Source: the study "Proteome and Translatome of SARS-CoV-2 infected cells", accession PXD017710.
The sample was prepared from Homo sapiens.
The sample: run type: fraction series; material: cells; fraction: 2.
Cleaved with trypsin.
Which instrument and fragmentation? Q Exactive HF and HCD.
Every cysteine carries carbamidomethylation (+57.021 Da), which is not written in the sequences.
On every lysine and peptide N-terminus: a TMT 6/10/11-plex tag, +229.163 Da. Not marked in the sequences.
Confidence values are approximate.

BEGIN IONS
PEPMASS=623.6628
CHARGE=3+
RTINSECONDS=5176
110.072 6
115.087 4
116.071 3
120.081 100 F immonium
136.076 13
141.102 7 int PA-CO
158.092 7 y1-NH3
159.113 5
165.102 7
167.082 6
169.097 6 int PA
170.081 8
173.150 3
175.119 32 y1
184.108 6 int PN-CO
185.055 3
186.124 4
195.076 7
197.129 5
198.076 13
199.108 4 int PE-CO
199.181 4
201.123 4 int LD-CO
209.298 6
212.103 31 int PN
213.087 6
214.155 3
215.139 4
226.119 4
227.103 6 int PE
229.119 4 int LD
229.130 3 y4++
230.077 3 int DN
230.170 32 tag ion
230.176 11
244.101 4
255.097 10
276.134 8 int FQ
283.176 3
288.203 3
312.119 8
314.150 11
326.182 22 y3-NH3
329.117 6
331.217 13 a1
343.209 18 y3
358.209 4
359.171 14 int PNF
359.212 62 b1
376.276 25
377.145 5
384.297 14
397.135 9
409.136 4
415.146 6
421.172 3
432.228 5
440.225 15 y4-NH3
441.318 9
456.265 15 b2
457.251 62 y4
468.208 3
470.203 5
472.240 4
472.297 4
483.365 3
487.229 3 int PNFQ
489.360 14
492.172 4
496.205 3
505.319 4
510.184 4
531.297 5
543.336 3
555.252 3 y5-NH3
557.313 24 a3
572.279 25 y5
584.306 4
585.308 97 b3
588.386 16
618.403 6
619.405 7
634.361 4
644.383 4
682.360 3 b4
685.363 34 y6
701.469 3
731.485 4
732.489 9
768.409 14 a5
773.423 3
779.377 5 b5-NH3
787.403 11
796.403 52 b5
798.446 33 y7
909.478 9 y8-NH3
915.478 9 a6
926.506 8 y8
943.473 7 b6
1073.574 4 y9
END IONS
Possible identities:
#1 EPEPNFQLLDNPAR (confident, 99%)
Precursor error: +1.8 ppm
Bonds covered: 12 of 13
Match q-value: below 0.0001
Source protein: 26S proteasome non-ATPase regulatory subunit 1 (PSMD1, Q99460)
Protein positions: 870-883
Measured neutral mass: 1867.967 Da